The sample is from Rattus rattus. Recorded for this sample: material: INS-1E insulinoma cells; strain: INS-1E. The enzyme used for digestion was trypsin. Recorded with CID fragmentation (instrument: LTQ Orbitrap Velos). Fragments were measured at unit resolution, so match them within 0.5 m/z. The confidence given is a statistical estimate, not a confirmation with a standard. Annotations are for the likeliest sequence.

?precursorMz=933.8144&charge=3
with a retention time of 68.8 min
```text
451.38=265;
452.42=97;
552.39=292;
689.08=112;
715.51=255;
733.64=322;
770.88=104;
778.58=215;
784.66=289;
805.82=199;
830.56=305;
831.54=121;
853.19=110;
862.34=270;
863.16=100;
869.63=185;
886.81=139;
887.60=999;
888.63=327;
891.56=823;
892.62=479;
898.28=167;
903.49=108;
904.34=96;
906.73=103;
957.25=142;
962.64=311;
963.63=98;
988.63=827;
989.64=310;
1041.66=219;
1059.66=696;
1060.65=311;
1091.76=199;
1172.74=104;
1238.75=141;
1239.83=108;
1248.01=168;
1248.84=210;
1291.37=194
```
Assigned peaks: 451.38 = y(1) +K[iTRAQ8plex], 552.39 = y(2) +T, 715.51 = y(3) +Y, 830.56 = y(4) +D, 887.60 = y(5) +G, 988.63 = y(6) +T, 1059.66 = y(7) +A, 1172.74 = y(8) +L, 1238.75 = b(8), 770.88 = b(12)++, 906.73 = b(15)++ +SLA, 957.25 = b(16)++ +T, 869.63 = y(5)-H2O, 1041.66 = y(7)-H2O, 733.64 = b(11)-H2O++, 452.42 = y(1) iso1, 831.54 = y(4) iso1, 888.63 = y(5) iso1, 989.64 = y(6) iso1, 1060.65 = y(7) iso1, 1239.83 = b(8) iso1
Ranking:
1. [iTRAQ8plex]-AC[Carbamidomethyl]LLIAEM[Dioxidation]SSAGSLATGDYTK[iTRAQ8plex] (prob. 0.85)
2. anything else (prob. 0.15)
Mods: an iTRAQ 8-plex tag on the N-terminus, carbamidomethylation on C2, dioxidation on M8 and an iTRAQ 8-plex tag on K21; Explained intensity: 59%; Bonds covered: 10 of 20; Source protein: Uridine 5'-monophosphate synthase (Umps, A0ABK0M2N2); Residues: 364-384; Observed mass: 2798.421 Da